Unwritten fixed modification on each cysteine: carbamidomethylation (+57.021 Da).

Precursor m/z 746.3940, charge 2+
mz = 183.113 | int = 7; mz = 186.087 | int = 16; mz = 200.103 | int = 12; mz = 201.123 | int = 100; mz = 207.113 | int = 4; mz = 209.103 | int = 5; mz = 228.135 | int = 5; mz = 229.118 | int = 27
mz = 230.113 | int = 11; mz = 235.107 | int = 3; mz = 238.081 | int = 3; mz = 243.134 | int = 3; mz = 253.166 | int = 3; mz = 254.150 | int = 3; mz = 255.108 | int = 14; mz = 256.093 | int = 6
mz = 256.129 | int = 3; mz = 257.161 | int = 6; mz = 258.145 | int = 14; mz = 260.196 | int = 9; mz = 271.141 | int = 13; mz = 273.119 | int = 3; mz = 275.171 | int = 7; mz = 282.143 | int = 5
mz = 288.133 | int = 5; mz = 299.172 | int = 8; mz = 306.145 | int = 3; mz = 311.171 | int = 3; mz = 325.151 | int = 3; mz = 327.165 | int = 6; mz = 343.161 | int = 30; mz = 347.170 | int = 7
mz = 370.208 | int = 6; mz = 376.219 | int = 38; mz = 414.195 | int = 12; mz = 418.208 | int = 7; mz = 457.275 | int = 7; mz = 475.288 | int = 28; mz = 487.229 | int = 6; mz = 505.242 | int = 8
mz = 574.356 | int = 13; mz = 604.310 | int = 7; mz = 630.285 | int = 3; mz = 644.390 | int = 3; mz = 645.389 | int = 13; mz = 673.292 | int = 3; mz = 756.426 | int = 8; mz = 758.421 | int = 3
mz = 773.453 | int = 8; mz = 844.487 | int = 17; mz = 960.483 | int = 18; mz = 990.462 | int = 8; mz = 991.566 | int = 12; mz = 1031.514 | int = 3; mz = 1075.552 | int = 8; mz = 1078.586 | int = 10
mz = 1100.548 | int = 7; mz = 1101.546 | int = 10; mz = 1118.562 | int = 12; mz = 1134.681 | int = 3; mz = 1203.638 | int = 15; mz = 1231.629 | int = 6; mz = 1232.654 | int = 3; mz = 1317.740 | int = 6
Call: DINASFAQAVVTQK
Confidence in the match: confident
Mass error: +0.4 ppm
Protein: Dynein heavy chain (LMXM_13_1650, E9API9)
Order not fixed by the main ion series: D1-I2, Q13-K14
Ion assignments:
  186.087 internal NA
  200.103 internal AQ
  201.123 a(2)
  207.113 internal SF-CO
  228.135 internal IN
  229.118 b(2)
  230.113 internal TQ
  235.107 internal SF
  255.108 internal NAS-H2O
  257.161 y(2)-H2O
  258.145 y(2)-NH3
  271.141 internal AQA
  273.119 internal NAS
  275.171 y(2)
  288.133 internal ASF-H2O
  299.172 internal INA
  306.145 internal ASF
  325.151 b(3)-H2O
  343.161 b(3)
  347.170 internal FAQ
  370.208 internal AQAV
  376.219 y(3)
  414.195 b(4)
  418.208 internal FAQA
  457.275 y(4)-H2O
  475.288 y(4)
  574.356 y(5)
  630.285 b(6)-H2O
  645.389 y(6)
  756.426 y(7)-NH3
  773.453 y(7)
  844.487 y(8)
  991.566 y(9)
  1078.586 y(10)

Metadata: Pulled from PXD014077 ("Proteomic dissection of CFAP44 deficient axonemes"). Species: Leishmania mexicana MHOM/GT/2001/U1103. Sample conditions: strain: MHOM/GT/2001/U1103 Cas9 T7; material: flagellar skeletons (axonemes) of promastigotes; genotype: parental (Cas9 T7); extract: detergent- and salt-insoluble flagellar skeleton fraction. The digesting enzyme was trypsin. The measurements used Q Exactive as the mass spectrometer and HCD for fragmentation.